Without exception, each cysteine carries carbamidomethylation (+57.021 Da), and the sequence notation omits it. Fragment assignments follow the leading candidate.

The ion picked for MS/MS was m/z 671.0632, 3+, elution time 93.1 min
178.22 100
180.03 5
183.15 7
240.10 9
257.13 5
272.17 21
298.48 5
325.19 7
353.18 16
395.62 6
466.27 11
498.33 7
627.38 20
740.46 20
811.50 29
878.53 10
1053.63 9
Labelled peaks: 272.17 y2 | 498.33 y4 | 627.38 y5 | 740.46 y6 | 811.50 y7 | 1053.63 y8 | 257.13 b2 | 240.10 b2-NH3 | 353.18 b3-NH3 | 466.27 b4-NH3
Candidate sequences:
1. QQLLIGAYAK[+114.0429]ALEIIPR	90%
Theoretical neutral mass: 2010.1626 Da
Matched intensity: 51%
Bonds covered: 7 of 16
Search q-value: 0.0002
Source protein: T-complex protein 1 subunit eta (CCT7, Q99832)
Location: 431-447
Species: Homo sapiens
Measured neutral mass: 2010.168 Da

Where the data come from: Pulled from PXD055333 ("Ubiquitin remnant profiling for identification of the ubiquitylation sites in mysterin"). Sample: Homo sapiens. Conditions of this sample: strain: HEK293T; material: cells; genotype: mysterin wild type overexpression; extract: K-ε-GG ubiquitin remnant peptide enrichment. The enzyme used for digestion was trypsin. Recorded with HCD fragmentation (instrument: Orbitrap Fusion Lumos).